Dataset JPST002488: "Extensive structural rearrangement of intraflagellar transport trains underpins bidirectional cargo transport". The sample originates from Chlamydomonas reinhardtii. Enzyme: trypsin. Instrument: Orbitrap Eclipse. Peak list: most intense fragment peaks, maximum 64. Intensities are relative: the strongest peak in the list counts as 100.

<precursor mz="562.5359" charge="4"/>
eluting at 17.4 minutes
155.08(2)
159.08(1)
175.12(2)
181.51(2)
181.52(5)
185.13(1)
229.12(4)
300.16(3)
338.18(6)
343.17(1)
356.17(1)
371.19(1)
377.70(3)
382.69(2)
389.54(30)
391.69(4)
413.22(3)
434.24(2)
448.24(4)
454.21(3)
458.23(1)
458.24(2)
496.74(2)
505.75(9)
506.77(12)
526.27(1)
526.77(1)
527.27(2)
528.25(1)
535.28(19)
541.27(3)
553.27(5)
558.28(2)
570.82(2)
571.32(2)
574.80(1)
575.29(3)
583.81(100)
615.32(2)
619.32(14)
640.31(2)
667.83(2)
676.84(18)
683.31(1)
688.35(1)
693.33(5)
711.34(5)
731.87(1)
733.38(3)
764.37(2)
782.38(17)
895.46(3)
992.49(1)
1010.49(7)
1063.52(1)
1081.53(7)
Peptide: TSHQVSAALDAPGPSGRPGSAQR
Confidence: high, 99%
Modifications: none
Elemental formula: C92H151N33O33
Calculated mass: 2246.1152 Da
Error: -0.3 ppm
Matched intensity: 94%
Bond coverage: 13 of 22
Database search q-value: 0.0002
Protein match: Protein kinase domain-containing protein (CHLRE_10g434500v5, A0A2K3DA31)
Protein positions: 15-37
Taxon: Chlamydomonas reinhardtii
Neutral mass: 2246.114 Da
Order taken from the database: T1-Q4, S15-R17, P18-Q22
Peak annotations:
175.12 → y1
615.32 → y6
458.24 → y9 2+
506.77 → y10 2+
338.18 → y10 3+
535.28 → y11 2+
583.81 → y12 2+
389.54 → y12 3+
619.32 → y13 2+
413.22 → y13 3+
676.84 → y14 2+
733.38 → y15 2+
454.21 → b4
553.27 → b5
640.31 → b6
711.34 → b7
356.17 → b7 2+
782.38 → b8
391.69 → b8 2+
895.46 → b9
448.24 → b9 2+
1010.49 → b10
505.75 → b10 2+
1081.53 → b11
541.27 → b11 2+
526.27 → y11-H2O 2+
526.77 → y11-NH3 2+
574.80 → y12-H2O 2+
575.29 → y12-NH3 2+
667.83 → y14-H2O 2+
693.33 → b7-H2O
764.37 → b8-H2O
382.69 → b8-H2O 2+
992.49 → b10-H2O
496.74 → b10-H2O 2+
1063.52 → b11-H2O
558.28 → parent-NH3 4+
155.08 → internal PG
159.08 → internal SA
185.13 → internal AL
229.12 → internal LD
300.16 → internal ALD
371.19 → internal AALD
527.27 → y11-NH3 2+ 13C